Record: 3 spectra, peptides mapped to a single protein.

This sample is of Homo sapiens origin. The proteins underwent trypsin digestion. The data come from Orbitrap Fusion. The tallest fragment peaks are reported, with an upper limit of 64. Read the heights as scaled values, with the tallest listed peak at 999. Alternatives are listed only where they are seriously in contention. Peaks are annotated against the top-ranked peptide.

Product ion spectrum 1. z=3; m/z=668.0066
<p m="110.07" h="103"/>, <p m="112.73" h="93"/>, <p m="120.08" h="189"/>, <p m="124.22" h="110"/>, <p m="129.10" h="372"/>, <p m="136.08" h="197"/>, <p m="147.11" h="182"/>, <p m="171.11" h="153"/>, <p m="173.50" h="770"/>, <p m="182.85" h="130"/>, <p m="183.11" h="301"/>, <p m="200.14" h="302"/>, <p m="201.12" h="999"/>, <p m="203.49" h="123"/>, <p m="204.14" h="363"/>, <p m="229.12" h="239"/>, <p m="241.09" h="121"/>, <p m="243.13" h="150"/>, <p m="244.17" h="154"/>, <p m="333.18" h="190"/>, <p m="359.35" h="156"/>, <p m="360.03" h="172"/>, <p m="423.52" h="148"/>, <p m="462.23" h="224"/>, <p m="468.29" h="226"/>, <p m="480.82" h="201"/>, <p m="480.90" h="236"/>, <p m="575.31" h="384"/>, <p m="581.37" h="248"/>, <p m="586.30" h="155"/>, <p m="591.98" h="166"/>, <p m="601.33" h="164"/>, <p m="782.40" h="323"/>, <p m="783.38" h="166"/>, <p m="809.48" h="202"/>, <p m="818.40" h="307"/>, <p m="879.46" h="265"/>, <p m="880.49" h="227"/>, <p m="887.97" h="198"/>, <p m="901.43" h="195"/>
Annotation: 129.10 (y1-H2O); 147.11 (y1); 201.12 (a2); 204.14 (y2); 229.12 (b2); 333.18 (y3); 462.23 (y4); 468.29 (PIKE internal); 575.31 (y5); 581.37 (PIKEI internal); 782.40 (y13²⁺); 809.48 (b7); 818.40 (y7); 901.43 (y8-CH4SO)
Top hit: EVPIKEIVEM[+15.9949]NEIEEGK (prob. 99%)

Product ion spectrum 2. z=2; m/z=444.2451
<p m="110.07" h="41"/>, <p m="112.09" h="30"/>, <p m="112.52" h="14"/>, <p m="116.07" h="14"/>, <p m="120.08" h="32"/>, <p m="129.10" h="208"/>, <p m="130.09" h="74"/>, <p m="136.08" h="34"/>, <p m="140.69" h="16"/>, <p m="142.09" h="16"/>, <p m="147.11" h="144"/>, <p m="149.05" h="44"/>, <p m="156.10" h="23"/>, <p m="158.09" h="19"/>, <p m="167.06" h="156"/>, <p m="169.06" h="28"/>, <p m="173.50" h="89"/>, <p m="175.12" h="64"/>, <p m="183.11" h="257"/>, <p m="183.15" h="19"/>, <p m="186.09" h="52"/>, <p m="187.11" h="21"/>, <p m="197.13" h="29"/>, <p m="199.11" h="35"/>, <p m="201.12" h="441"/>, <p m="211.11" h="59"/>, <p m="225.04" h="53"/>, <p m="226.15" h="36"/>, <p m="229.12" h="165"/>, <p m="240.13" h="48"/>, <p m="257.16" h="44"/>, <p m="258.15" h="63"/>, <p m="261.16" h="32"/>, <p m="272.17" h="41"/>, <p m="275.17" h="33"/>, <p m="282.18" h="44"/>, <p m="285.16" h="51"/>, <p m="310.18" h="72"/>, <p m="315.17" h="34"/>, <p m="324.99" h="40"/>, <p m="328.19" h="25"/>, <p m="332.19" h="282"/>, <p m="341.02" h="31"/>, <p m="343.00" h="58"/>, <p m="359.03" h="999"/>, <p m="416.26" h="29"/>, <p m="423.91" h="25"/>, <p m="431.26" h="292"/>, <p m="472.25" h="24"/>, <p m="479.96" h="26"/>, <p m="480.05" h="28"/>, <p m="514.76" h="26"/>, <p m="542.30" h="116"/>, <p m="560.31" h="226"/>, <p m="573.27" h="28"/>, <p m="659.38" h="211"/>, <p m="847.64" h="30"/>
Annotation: 129.10 (y1-H2O); 130.09 (y1-NH3); 147.11 (y1); 158.09 (GQ-CO internal); 186.09 (GQ internal); 201.12 (a2); 211.11 (b2-H2O); 229.12 (b2); 257.16 (y2-H2O); 258.15 (y2-NH3); 275.17 (y2); 285.16 (VGQ internal); 310.18 (b3-H2O); 315.17 (y3-NH3); 328.19 (b3); 332.19 (y3); 431.26 (y4); 542.30 (y5-H2O); 560.31 (y5); 659.38 (y6)
Top hit: EVVEVGQK (prob. 99%)

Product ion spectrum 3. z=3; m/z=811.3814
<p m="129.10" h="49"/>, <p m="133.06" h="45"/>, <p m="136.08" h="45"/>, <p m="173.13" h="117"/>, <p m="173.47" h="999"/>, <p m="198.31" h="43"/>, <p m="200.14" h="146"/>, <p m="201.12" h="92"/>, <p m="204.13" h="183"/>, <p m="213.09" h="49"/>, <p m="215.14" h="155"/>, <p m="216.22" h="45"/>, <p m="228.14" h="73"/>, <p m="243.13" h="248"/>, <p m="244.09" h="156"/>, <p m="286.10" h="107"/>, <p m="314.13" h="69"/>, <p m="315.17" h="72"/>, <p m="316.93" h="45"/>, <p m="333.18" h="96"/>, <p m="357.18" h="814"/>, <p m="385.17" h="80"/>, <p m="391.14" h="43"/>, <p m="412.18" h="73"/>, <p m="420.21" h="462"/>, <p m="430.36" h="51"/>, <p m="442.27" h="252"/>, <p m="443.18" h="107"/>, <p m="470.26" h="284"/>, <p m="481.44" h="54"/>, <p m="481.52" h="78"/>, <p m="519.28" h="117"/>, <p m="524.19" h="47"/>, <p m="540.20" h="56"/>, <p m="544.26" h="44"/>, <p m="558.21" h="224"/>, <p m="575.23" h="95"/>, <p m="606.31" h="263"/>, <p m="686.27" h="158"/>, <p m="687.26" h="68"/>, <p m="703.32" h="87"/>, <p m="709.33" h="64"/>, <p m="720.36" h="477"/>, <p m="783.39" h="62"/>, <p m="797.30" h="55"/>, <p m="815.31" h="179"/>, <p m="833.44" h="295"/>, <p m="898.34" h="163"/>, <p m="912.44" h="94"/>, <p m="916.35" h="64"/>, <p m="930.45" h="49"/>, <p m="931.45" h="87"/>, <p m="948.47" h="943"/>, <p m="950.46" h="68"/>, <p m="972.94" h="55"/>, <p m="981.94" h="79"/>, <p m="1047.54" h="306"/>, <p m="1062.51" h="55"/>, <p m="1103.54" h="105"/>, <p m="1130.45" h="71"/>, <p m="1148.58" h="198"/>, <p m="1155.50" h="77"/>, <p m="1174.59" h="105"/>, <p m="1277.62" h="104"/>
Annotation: 129.10 (y1-H2O); 173.13 (TV-CO internal); 200.14 (NL-CO internal); 201.12 (TV internal); 204.13 (y2); 213.09 (PD internal); 215.14 (a2); 228.14 (NL internal); 243.13 (b2); 244.09 (EN internal); 314.13 (PDT internal); 315.17 (y3-H2O); 333.18 (y3); 357.18 (b3); 420.21 (y4); 442.27 (a4); 443.18 (PDTE internal); 470.26 (b4); 519.28 (y5); 558.21 (PDTED internal); 606.31 (y6); 686.27 (PDTEDQ internal); 703.32 (y7-NH3); 720.36 (y7); 783.39 (b7); 833.44 (y8); 912.44 (b8); 930.45 (y9-H2O); 931.45 (y9-NH3); 948.47 (y9); 972.94 (y18-H2O²⁺); 981.94 (y18²⁺); 1047.54 (y10); 1148.58 (y11); 1277.62 (y12)
Top hit: LENLPDTEDQETVDINSVSEGK (prob. 99%)

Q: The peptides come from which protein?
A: STE20-like serine/threonine-protein kinase (SLK, Q9H2G2).

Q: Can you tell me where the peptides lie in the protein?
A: LENLPDTEDQETVDINSVSEGK (430-451), EVVEVGQK (576-583), EVPIKEIVEMNEIEEGK (599-615).

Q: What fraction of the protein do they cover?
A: Coverage 4% (47/1235 residues).